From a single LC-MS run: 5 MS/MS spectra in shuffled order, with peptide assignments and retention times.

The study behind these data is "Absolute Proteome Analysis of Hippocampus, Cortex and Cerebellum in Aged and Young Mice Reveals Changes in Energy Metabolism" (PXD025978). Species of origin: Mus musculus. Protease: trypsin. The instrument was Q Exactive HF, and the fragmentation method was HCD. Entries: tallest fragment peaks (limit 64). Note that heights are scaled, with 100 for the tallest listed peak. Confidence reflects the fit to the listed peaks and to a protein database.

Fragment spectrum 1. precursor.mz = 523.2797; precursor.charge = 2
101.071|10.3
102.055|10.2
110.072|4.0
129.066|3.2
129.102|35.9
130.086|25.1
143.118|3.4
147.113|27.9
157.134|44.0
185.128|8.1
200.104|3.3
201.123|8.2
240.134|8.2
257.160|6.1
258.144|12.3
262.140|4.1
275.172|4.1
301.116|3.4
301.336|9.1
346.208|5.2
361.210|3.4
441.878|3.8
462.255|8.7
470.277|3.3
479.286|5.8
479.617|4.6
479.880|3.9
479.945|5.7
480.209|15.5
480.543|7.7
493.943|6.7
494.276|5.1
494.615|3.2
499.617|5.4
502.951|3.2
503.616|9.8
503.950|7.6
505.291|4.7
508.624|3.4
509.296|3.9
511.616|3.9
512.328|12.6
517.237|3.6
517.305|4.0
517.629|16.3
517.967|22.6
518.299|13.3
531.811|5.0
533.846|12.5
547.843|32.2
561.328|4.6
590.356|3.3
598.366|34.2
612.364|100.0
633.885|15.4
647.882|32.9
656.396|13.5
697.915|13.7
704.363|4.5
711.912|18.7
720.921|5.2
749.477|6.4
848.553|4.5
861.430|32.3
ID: AIGNEVTVDK
How sure: 99%
Identified fragments:
imm. E: 102.06
y1-H2O: 129.10
y1-NH3: 130.09
y1: 147.11
a2: 157.13
b2: 185.13
y2: 262.14
internal-GNE: 301.12
y3: 361.21
y4: 462.26
y5: 561.33
y8: 861.43
Retention time: 34.2 min

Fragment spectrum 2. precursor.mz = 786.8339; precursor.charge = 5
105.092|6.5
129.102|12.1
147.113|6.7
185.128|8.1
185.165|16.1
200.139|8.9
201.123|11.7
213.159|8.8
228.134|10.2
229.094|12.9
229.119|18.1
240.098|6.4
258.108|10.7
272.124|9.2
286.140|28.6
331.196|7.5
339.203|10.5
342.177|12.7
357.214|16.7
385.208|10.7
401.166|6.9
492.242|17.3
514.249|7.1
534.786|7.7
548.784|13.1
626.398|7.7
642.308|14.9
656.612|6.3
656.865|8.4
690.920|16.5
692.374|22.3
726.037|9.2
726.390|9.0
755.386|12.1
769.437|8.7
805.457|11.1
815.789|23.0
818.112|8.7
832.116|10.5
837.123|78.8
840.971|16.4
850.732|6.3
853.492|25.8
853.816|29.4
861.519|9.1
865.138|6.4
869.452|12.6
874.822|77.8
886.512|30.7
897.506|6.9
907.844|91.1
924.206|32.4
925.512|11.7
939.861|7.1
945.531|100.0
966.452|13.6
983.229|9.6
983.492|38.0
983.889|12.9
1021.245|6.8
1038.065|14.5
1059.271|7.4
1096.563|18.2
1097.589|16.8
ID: IDGVEQLNNILVIGM(ox)TNRPDLIDEALLRPGRLEVK
How sure: 99%
Identified fragments:
y1-H2O: 129.10
y1: 147.11
internal-AL: 185.13
internal-LV-CO: 185.17
internal-LN-CO: 200.14
a2: 201.12
internal-LV: 213.16
internal-LN: 228.13
internal-NN: 229.09
b2: 229.12
internal-EQ-H2O: 240.10
internal-EQ: 258.11
internal-DGV: 272.12
b3: 286.14
internal-LNN: 342.18
y3-H2O: 357.21
b4: 385.21
internal-DGVE: 401.17
b5: 514.25
y11++: 626.40
b6: 642.31
y12++: 690.92
b7: 755.39
y21+++: 818.11
y22+++: 837.12
y15++: 861.52
y23+++: 874.82
y24+++: 907.84
y25+++: 945.53
b9-NH3: 966.45
y26+++: 983.23
y27+++: 1021.25
y28+++: 1059.27
b10: 1096.56
Retention time: 104.5 min

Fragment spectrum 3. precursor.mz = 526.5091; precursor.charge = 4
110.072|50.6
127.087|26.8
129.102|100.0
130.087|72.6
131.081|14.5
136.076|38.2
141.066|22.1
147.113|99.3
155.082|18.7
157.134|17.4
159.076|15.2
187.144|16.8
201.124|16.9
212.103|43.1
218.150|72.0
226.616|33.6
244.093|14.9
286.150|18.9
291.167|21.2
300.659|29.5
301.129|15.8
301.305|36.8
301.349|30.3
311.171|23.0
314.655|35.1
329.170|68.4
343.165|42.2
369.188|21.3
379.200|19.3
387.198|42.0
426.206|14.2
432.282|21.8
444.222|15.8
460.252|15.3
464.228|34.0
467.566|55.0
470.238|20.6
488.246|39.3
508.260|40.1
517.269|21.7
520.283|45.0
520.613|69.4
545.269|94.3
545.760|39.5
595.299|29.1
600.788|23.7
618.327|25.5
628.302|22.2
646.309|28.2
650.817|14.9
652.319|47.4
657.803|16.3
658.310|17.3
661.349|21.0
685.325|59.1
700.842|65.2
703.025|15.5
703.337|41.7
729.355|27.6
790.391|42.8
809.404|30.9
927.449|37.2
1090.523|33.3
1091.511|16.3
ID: RETTGTGPNVYHENDTIAK
How sure: 99%
Identified fragments:
imm. H: 110.07
internal-GP-CO: 127.09
y1-H2O: 129.10
y1-NH3: 130.09
internal-TG-CO: 131.08
imm. Y: 136.08
internal-TG-H2O: 141.07
y1: 147.11
internal-GP: 155.08
internal-TG: 159.08
y2-NH3: 201.12
internal-PN: 212.10
y2: 218.15
internal-EN: 244.09
b2: 286.15
internal-YH: 301.13
internal-PNV: 311.17
b6-H2O++: 314.66
b7-H2O++: 343.17
b3-H2O: 369.19
b3: 387.20
y4: 432.28
a4: 460.25
y8++: 464.23
y12+++: 467.57
b4-H2O: 470.24
b4: 488.25
a5: 517.27
b5: 545.27
y9++: 545.76
y10++: 595.30
b6-H2O: 628.30
b6: 646.31
y11++: 652.32
y6: 661.35
b7-H2O: 685.33
y12++: 700.84
b7: 703.34
y13++: 729.36
y7: 790.39
y8: 927.45
y9: 1090.52
Retention time: 29.6 min

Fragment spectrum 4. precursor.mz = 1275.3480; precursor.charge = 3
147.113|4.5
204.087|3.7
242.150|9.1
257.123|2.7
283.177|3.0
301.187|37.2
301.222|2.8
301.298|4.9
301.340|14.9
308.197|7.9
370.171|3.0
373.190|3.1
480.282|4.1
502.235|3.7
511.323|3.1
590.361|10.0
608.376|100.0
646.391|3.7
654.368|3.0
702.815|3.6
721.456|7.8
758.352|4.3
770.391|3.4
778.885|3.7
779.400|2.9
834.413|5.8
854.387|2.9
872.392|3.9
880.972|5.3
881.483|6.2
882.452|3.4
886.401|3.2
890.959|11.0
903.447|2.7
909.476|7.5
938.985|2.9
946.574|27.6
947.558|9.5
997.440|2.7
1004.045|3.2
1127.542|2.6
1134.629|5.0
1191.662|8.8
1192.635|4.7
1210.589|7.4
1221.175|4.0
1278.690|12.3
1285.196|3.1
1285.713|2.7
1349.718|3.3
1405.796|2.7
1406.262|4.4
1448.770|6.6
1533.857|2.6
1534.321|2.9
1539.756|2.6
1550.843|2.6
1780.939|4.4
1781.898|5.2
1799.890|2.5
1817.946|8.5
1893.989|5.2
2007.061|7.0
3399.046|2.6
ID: LQMEQQQQLQQRQILLGPNTGLSGGMPGALPPLPGK
How sure: 99%
Identified fragments:
y1: 147.11
b2: 242.15
internal-QQ: 257.12
y3-H2O: 283.18
y3: 301.19
internal-LPP: 308.20
internal-GPNT: 370.17
b3: 373.19
b4: 502.24
y5: 511.32
y6: 608.38
y7: 721.46
b6: 758.35
b12++: 770.39
b13++: 834.41
y19++: 880.97
b14-NH3++: 882.45
b7: 886.40
b14++: 890.96
y20++: 909.48
b15-NH3++: 938.99
y10: 946.57
b8-NH3: 997.44
b16++: 1004.05
b9: 1127.54
y12: 1134.63
y13: 1191.66
y25++: 1221.18
y14: 1278.69
y26++: 1285.20
y28++: 1405.80
y16: 1448.77
y30++: 1533.86
b12: 1539.76
b14: 1780.94
y20: 1817.95
b15: 1893.99
b16: 2007.06
Retention time: 103.1 min

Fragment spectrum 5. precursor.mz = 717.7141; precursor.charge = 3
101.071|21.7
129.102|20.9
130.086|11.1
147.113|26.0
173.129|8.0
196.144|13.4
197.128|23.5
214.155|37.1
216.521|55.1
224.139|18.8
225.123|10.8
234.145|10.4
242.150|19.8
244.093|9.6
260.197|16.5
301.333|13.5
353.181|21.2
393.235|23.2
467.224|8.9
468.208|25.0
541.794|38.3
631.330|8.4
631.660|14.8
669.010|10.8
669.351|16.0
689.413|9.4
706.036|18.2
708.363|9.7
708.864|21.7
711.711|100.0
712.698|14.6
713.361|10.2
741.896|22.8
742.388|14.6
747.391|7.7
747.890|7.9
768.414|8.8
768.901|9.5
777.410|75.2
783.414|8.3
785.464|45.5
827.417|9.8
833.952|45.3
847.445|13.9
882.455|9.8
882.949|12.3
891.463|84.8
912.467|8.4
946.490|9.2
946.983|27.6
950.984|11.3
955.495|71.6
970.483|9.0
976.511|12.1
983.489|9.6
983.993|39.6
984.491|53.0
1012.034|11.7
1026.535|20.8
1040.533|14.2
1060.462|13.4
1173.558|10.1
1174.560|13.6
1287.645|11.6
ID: QLQDIATLADQRRAAHESK
How sure: 99%
Identified fragments:
a1: 101.07
y1-H2O: 129.10
y1-NH3: 130.09
y1: 147.11
a2: 214.16
b2-H2O: 224.14
b2-NH3: 225.12
y2: 234.15
b2: 242.15
internal-QD: 244.09
b3-NH3: 353.18
b4-H2O: 467.22
b4-NH3: 468.21
y9++: 541.79
b6: 669.35
prec-H2O+++: 711.71
y13++: 741.90
y14-NH3++: 768.90
y14++: 777.41
y15++: 833.95
y16-H2O++: 882.46
y16-NH3++: 882.95
y16++: 891.46
y17-H2O++: 946.49
y17-NH3++: 946.98
b17-NH3++: 950.98
y17++: 955.50
y18++: 1012.03
Retention time: 43.9 min